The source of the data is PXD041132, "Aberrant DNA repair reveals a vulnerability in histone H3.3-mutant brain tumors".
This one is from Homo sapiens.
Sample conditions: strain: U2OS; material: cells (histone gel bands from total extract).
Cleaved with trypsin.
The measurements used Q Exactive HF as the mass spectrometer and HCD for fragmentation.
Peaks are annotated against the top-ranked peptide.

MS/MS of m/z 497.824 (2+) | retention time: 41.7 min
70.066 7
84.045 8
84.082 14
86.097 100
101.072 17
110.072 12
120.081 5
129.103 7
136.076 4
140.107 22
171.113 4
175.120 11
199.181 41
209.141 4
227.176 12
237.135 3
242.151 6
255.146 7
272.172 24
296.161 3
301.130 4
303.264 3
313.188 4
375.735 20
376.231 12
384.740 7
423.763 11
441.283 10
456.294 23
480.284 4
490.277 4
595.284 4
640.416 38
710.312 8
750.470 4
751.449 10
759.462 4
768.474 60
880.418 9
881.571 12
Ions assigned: 175.120: y1, 272.172: y2, 456.294: y3, 640.416: y4, 768.474: y5, 384.740: y5^2, 441.283: y6^2, 227.176: b2, 255.146: y2-NH3, 751.449: y5-NH3, 376.231: y5-NH3^2, 199.181: a2, 242.151: internal LQ, 313.188: internal QK(prop), 70.066: imm(P), 84.045: imm(Q-NH3), 86.097: imm(L/I), 101.072: imm(Q)
Possible sequences:
1) ILQK(prop)K(prop)PR (0.90)
Molecular formula: C46H83N13O11; Bond coverage: 6 of 6; Precursor neutral mass: 993.633 Da